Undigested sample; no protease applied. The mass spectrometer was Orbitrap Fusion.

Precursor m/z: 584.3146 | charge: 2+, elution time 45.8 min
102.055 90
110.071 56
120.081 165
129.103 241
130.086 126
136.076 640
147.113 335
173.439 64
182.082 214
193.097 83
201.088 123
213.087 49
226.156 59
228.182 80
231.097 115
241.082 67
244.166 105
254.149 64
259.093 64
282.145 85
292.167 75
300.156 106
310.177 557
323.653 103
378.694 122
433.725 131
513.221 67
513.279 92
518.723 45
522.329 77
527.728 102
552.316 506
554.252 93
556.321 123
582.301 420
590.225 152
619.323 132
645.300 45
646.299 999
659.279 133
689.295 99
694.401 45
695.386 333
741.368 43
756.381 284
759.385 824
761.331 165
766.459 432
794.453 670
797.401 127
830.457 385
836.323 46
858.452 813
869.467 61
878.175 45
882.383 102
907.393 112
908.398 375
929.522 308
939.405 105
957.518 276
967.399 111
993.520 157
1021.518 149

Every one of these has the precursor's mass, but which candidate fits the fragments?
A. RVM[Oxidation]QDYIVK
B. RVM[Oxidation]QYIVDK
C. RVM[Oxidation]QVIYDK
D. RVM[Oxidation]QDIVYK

Choose D, RVM[Oxidation]QDIVYK. b and y ions matched in the spectrum: 5 for A, 2 for B, 2 for C and 8 for D.

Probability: 0.99
Assignments: 129.103 is y(1)-H2O, 130.086 is y(1)-NH3, 136.076 is Y immonium, 147.113 is y(1), 228.182 is a(2), 292.167 is y(2)-H2O, 310.177 is y(2), 323.653 is b(5)^2+, 522.329 is y(4), 552.316 is precursor-CH4SO^2+, 582.301 is b(5)-CH4SO, 646.299 is b(5), 695.386 is b(6)-CH4SO, 741.368 is b(6)-H2O, 759.385 is b(6), 794.453 is b(7)-CH4SO, 830.457 is a(7), 858.452 is b(7), 957.518 is b(8)-CH4SO, 993.520 is a(8), 1021.518 is b(8)